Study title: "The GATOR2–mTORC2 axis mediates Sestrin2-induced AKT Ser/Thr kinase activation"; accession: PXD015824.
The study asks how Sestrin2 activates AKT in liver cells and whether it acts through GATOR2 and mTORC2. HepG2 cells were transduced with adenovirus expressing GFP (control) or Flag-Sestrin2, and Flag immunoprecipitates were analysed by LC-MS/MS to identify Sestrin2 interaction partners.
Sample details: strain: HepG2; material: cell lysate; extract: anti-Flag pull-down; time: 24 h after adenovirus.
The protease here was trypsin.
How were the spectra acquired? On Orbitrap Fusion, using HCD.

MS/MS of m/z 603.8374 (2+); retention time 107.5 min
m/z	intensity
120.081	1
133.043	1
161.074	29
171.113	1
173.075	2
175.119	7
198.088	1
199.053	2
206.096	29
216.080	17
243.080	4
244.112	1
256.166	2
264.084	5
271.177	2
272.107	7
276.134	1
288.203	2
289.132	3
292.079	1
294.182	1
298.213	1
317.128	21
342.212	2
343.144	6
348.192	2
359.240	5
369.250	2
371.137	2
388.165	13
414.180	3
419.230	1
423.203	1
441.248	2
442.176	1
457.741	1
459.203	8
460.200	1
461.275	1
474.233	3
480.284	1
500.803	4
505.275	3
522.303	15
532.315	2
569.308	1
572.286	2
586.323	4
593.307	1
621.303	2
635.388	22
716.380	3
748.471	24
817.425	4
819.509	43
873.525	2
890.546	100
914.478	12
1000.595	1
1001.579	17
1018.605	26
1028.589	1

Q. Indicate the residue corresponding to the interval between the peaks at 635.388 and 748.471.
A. Observed difference: 113.083. Matching residue: leucine or isoleucine (L/I). Residue mass: 113.084.

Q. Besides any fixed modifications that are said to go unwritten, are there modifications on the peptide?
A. Yes: carbamidomethylation on the N-terminus.

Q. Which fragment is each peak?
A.
161.074 a_1
175.119 y_1
256.166 int AAL
271.177 y_2-NH3
288.203 y_2
289.132 a_2
298.213 int ALL
317.128 b_2
342.212 y_3-NH3
348.192 int LYA
359.240 y_3
369.250 int AALL
371.137 b_3-NH3
388.165 b_3
442.176 b_4-NH3
459.203 b_4
461.275 int ALLY
505.275 y_4-NH3
522.303 y_4
572.286 b_5
635.388 y_5
748.471 y_6
819.509 y_7
873.525 y_8-NH3
890.546 y_8
1001.579 y_9-NH3
1018.605 y_9

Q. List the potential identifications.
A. {"[Carbamidomethyl]-MQAALLYALR": 0.90}